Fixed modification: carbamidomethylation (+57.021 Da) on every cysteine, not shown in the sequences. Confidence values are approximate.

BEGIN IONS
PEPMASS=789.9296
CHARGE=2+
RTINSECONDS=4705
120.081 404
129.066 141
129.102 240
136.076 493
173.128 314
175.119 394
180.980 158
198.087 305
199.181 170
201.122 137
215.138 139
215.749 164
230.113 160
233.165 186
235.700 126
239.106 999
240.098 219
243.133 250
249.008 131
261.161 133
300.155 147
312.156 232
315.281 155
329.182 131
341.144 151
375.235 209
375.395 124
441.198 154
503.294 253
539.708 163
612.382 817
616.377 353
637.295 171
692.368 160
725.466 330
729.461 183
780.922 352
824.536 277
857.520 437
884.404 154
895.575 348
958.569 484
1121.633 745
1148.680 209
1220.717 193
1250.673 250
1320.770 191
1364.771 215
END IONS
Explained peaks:
1121.633 → y9
136.076 → imm(Y)
958.569 → y8
857.520 → y7
175.119 → y1
616.377 → y5
780.922 → precursor-18(2+)
198.087 → b2-18
503.294 → y4
1250.673 → y10
312.156 → b3-17
375.235 → y3
729.461 → y6
441.198 → b4-17
329.182 → b3
Match: QSLEYTQILQTVR (99%)
PTMs: none
Molecular formula: C69H115N19O23
Theoretical neutral mass: 1577.8413 Da
Explained intensity: 39%
Backbone bonds with an ion: 9 of 12
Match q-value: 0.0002
Protein's organism: Homo sapiens
Cleavage: one end was not made by the enzyme

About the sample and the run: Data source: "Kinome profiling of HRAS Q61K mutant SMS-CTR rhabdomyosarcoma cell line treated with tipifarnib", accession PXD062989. The specimen is from Homo sapiens. Sample details: strain: SMS-CTR; material: rhabdomyosarcoma cell line; genotype: HRAS Q61K mutant; extract: multiplexed kinase inhibitor bead enrichment. Digested with trypsin. The spectra come from Q Exactive HF, and fragmentation was by HCD.